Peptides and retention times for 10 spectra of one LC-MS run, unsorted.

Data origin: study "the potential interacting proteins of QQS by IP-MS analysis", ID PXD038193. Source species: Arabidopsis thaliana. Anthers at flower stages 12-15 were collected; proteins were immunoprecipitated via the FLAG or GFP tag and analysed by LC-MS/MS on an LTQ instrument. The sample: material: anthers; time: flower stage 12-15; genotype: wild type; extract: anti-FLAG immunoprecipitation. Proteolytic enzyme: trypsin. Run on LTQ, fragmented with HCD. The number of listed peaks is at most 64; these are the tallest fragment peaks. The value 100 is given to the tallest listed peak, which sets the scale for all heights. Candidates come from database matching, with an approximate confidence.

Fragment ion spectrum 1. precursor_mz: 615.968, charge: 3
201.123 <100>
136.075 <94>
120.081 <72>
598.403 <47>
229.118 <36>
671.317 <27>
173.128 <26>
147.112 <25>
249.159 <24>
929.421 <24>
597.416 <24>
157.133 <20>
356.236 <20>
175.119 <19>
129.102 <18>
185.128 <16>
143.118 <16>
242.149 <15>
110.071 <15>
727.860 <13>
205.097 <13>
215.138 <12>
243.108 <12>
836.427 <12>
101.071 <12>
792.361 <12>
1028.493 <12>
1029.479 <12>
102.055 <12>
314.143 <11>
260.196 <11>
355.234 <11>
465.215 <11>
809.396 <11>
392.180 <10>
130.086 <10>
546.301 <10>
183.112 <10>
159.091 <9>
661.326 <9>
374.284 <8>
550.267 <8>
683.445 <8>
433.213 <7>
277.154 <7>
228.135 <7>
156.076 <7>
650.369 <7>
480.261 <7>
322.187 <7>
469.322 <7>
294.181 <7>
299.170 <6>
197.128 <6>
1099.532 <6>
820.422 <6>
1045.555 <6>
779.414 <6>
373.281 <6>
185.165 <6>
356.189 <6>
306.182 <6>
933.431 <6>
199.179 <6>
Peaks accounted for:
y1 +R: 175.119
y4 +SGN: 433.213
y5 +I: 546.301
y6 +D: 661.326
y7 +M: 792.361
y8 +H: 929.421
y8++: 465.215
y9 +V: 1028.493
y10 +A: 1099.532
y10++: 550.267
y12++ +NQ: 671.317
y13++ +I: 727.860
y14++ +Y: 809.396
b2 +DL: 229.118
b3 +Y: 392.180
a2: 201.123
internal-IN: 228.135
internal-NQ: 243.108
internal-LY-CO: 249.159
internal-LY: 277.154
internal-QAV: 299.170
internal-NQA: 314.143
immonium Q: 101.071
immonium H: 110.071
immonium Y: 136.075
Ranking:
1. DLYINQAVHMDISGNR (99%)
RT (min): 40.5

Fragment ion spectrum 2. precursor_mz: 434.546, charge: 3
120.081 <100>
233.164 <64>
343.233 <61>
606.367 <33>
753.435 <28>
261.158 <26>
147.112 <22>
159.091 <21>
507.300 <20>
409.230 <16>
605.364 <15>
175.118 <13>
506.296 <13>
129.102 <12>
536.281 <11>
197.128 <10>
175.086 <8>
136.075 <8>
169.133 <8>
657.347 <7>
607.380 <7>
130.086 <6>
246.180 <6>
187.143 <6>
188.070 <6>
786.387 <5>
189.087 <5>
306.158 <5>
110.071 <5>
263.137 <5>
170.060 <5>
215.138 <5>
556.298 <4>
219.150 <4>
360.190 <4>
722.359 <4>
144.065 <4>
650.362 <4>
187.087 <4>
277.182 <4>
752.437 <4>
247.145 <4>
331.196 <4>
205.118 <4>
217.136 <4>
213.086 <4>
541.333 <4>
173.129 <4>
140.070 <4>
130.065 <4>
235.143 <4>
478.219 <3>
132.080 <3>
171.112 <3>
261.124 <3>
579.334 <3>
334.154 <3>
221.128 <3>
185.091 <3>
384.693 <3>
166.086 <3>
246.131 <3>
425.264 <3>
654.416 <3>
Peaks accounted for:
y1 +R: 175.118
y3 +PH: 409.230
y3++: 205.118
y4 +F: 556.298
y5 +T: 657.347
y6 +E: 786.387
y6-H2O++: 384.693
y7-NH3++: 478.219
b2-H2O: 213.086
immonium H: 110.071
immonium F: 120.081
immonium W: 159.091
Ranking:
1. ETVWETFPHR (99%)
RT (min): 31.4

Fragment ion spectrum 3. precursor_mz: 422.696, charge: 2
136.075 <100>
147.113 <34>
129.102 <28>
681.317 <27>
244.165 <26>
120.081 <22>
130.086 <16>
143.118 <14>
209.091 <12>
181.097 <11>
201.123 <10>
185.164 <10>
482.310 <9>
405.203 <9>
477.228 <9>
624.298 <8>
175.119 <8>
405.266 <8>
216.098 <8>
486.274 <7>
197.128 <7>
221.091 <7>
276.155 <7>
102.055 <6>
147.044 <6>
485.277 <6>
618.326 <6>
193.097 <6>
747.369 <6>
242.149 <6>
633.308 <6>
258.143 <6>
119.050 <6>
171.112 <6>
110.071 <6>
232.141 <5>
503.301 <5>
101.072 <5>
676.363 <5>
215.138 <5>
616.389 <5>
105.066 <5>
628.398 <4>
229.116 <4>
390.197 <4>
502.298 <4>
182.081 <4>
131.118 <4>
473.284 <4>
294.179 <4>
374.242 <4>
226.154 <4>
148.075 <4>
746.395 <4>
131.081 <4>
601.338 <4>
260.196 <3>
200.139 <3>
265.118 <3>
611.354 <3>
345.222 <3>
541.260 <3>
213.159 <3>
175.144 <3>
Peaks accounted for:
y1 +K: 147.113
y2 +E: 276.155
y3 +N: 390.197
y4 +S: 477.228
y5 +F: 624.298
y6 +G: 681.317
b2 +YG: 221.091
y1-H2O: 129.102
y1-NH3: 130.086
y2-H2O: 258.143
a2: 193.097
immonium E: 102.055
immonium F: 120.081
immonium Y: 136.075
Ranking:
1. YGFSNEK (99%)
RT (min): 10.5

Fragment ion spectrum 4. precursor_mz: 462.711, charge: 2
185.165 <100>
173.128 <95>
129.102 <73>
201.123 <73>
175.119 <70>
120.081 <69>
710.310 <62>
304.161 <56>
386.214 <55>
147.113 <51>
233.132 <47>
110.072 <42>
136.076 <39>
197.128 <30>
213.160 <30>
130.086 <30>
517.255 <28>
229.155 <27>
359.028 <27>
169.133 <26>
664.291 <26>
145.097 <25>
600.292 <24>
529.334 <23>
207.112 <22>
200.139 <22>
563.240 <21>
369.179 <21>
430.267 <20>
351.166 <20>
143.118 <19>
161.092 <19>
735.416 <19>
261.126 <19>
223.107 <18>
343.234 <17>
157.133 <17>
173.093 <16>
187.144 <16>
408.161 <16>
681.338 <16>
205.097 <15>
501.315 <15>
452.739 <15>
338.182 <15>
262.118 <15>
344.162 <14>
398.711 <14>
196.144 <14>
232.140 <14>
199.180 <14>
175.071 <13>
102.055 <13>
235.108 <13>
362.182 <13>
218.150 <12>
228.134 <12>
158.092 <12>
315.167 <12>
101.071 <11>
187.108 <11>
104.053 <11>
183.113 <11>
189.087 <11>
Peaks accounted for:
y1 +R: 175.119
y2 +G: 232.140
y4 +PG: 386.214
y5 +M: 517.255
y6 +M(+15.99): 664.291
b2 +M(+15.99)L: 261.126
b3 +M(+15.99): 408.161
y1-NH3: 158.092
y6-CH4SO: 600.292
b2-CH4SO: 197.128
b3-CH4SO: 344.162
a2: 233.132
immonium M: 104.053
Ranking:
1. M(+15.99)LM(+15.99)MPGGR (98%)
RT (min): 16.5

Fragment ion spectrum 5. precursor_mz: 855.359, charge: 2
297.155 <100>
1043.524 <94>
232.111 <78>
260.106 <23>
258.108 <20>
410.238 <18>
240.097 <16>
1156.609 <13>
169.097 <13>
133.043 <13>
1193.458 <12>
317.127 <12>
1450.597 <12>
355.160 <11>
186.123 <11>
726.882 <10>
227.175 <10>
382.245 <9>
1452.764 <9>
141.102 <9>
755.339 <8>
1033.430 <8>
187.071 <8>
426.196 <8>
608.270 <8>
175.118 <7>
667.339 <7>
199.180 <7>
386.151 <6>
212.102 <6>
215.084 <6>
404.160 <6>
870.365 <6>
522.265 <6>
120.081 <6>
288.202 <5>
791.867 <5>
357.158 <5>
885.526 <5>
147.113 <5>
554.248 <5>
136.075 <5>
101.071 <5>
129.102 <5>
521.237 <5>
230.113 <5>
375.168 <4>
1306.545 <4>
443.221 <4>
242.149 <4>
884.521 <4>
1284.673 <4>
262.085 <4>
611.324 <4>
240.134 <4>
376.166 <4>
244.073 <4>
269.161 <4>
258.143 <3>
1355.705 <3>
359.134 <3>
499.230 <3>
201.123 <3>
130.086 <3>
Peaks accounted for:
y1 +K: 147.113
y4 +NME: 521.237
y5 +S: 608.270
y6 +F: 755.339
y7 +D: 870.365
y8 +Y: 1033.430
y9 +C(+57.02): 1193.458
y10 +L: 1306.545
y12 +GS: 1450.597
b2 +C(+57.02)V: 260.106
b3 +G: 317.127
b4 +S: 404.160
y1-H2O: 129.102
y1-NH3: 130.086
y2-H2O: 258.143
b4-H2O: 386.151
b5-H2O: 499.230
a1: 133.043
a2: 232.111
a4: 376.166
immonium F: 120.081
immonium Y: 136.075
Ranking:
1. C(+57.02)VGSLC(+57.02)YDFSNMEK (90%)
RT (min): 39.4

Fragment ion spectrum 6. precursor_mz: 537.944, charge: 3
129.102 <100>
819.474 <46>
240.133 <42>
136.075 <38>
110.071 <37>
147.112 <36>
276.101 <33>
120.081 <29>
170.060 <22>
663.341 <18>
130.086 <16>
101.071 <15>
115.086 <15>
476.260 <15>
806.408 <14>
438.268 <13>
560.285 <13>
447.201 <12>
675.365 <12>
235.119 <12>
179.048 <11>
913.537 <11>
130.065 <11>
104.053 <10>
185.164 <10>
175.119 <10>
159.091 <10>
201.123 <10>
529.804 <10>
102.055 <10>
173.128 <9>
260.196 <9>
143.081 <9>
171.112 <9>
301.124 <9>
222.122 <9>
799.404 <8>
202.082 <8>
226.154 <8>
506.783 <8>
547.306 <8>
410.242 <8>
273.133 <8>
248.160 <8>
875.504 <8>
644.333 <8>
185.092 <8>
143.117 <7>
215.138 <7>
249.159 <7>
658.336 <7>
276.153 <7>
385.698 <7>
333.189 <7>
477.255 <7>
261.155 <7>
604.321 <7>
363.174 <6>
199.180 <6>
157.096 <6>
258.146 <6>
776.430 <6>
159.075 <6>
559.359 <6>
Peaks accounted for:
y1 +K: 147.112
y2 +T: 248.160
y5 +DLA: 547.306
y6 +Q: 675.365
b2 +HP: 235.119
b4 +GA: 363.174
b5 +I: 476.260
b6 +Q: 604.321
b8 +TT: 806.408
y1-H2O: 129.102
y1-NH3: 130.086
y6-NH3: 658.336
immonium Q: 101.071
immonium M: 104.053
immonium H: 110.071
Ranking:
1. HPGAIQTTMQDLATK (99%)
RT (min): 29.4

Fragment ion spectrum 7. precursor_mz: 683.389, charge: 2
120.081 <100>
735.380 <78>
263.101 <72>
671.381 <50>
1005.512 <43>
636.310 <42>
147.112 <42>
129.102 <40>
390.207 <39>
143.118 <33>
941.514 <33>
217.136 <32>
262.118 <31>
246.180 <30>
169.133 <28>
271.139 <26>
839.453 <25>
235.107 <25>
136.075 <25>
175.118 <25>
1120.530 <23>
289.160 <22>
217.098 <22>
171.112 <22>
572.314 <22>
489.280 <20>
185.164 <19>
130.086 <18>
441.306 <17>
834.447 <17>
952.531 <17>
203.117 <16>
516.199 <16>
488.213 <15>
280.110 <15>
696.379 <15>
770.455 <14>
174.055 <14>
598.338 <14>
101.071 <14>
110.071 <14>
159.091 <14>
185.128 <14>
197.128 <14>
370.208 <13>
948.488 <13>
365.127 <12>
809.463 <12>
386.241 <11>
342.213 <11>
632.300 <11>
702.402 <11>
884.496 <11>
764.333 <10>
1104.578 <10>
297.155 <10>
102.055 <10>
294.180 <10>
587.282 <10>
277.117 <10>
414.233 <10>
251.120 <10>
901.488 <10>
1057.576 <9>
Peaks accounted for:
y1 +K: 147.112
y2 +V: 246.180
y6: 702.402
y7 +H: 839.453
y11++: 598.338
b2 +GL: 171.112
b5 +SGV: 414.233
y1-H2O: 129.102
y1-NH3: 130.086
b4-H2O: 297.155
a2: 143.118
a5: 386.241
immonium E: 102.055
immonium H: 110.071
Ranking:
1. GLSGVLHVEVEVK (99%)
RT (min): 37.8

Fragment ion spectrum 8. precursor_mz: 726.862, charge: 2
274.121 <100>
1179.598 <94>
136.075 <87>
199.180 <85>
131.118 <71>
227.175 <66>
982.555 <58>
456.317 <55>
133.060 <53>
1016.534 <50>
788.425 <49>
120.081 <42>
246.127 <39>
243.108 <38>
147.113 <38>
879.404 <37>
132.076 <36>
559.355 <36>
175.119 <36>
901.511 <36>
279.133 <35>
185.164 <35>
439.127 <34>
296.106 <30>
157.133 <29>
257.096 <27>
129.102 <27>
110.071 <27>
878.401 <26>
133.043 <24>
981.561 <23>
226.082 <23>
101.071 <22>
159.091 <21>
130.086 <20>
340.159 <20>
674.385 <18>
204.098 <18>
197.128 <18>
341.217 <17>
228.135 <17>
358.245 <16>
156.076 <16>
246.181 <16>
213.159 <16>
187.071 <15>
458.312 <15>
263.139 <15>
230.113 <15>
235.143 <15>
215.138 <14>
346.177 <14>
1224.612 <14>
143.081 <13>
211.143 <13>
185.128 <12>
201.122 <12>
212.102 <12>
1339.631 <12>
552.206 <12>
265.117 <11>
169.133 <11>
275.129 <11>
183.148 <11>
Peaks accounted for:
y1 +R: 175.119
y4 +GLL: 458.312
y5 +T: 559.355
y6 +D: 674.385
y7 +N: 788.425
y8 +L: 901.511
y9 +D: 1016.534
y10 +Y: 1179.598
y11 +C(+57.02): 1339.631
b2 +IC(+57.02): 274.121
b4 +YD: 552.206
a2: 246.127
internal-C(+57.02)YD: 439.127
immonium C(cam): 133.043
immonium Y: 136.075
Ranking:
1. IC(+57.02)YDLNDTGLLR (99%)
RT (min): 42.0

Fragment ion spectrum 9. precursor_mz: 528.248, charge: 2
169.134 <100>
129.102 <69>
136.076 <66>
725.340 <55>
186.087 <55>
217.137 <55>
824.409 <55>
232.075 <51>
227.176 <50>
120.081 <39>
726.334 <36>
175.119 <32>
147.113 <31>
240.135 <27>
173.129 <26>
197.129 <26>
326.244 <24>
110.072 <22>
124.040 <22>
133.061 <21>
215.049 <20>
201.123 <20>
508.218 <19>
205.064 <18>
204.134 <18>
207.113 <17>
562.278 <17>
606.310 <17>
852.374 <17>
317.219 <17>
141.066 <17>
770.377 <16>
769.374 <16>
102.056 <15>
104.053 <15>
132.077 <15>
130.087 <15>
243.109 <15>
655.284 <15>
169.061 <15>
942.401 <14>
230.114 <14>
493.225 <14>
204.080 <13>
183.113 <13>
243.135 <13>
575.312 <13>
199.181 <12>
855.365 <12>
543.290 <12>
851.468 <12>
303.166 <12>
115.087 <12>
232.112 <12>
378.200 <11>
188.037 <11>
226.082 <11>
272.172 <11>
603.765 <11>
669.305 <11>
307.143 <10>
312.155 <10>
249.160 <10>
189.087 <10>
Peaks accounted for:
y1 +K: 147.113
y2 +C(+57.02): 307.143
y4 +SN: 508.218
y5 +F: 655.284
y7 +EA: 855.365
y8 +S: 942.401
b2 +LS: 201.123
y1-H2O: 129.102
y1-NH3: 130.087
b2-H2O: 183.113
b3-H2O: 312.155
a2: 173.129
immonium E: 102.056
immonium F: 120.081
Ranking:
1. LSEAFSNC(+57.02)K (90%)
Probable co-eluting peptide: ANVYLDSSGK [z=2] - b2 186.087, y2 204.134, y4 378.200, y5 493.225, y6 606.310, y7 769.374
RT (min): 12.8

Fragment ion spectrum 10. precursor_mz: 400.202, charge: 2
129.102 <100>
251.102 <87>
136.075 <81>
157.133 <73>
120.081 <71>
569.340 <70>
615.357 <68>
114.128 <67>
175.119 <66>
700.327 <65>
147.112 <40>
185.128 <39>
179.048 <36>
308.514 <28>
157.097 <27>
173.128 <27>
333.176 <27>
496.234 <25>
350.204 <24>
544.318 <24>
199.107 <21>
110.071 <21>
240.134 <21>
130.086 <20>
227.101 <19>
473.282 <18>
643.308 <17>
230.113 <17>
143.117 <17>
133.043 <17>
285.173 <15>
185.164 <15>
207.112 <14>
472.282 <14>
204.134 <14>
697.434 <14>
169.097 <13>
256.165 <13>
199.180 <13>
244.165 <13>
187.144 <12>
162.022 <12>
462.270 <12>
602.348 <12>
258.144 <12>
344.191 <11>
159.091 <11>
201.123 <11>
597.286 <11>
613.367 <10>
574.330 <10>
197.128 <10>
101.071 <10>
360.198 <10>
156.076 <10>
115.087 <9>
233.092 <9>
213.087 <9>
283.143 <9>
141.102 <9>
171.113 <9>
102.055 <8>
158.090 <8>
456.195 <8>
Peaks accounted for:
y1 +K: 147.112
y3 +GE: 333.176
y4 +Y: 496.234
y5 +F: 643.308
y6 +G: 700.327
b2 +VG: 157.097
y1-NH3: 130.086
y2-H2O: 258.144
a2: 129.102
immonium E: 102.055
immonium F: 120.081
immonium Y: 136.075
Ranking:
1. VGFYGEK (99%)
RT (min): 14.6